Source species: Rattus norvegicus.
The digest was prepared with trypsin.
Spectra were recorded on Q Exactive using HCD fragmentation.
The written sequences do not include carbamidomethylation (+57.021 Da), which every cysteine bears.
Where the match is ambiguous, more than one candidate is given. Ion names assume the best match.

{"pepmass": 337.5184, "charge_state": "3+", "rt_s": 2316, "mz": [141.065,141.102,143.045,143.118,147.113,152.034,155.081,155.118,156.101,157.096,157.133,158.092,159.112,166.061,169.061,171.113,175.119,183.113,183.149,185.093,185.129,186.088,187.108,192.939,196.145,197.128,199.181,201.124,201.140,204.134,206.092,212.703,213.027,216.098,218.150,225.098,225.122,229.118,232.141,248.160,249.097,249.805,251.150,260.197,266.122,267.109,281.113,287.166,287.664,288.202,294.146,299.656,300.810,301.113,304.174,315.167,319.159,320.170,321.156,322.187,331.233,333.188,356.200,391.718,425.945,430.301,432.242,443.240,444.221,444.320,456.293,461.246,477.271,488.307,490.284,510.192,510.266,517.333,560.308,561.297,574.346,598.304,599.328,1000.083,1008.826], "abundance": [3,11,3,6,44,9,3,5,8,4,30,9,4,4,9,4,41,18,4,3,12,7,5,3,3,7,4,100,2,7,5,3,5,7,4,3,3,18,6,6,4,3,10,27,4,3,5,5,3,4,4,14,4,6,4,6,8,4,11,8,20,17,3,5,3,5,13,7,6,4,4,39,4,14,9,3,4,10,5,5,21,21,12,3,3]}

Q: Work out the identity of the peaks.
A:
175.119 → y1 +R
232.141 → y2 +G
333.188 → y3 +T
461.246 → y4 +Q
598.304 → y5 +H
299.656 → y5^2
356.200 → y6^2 +L
391.718 → y7^2 +A
229.118 → b2 +DL
158.092 → y1-17
443.240 → y4-18
444.221 → y4-17
201.124 → a2
322.187 → internal-ALH

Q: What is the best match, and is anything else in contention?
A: DLALHQTGR
Est. probability: 99%

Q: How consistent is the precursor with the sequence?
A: The expected m/z is 337.5174, making the error +2.8 ppm.

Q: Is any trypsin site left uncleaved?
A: The peptide contains none.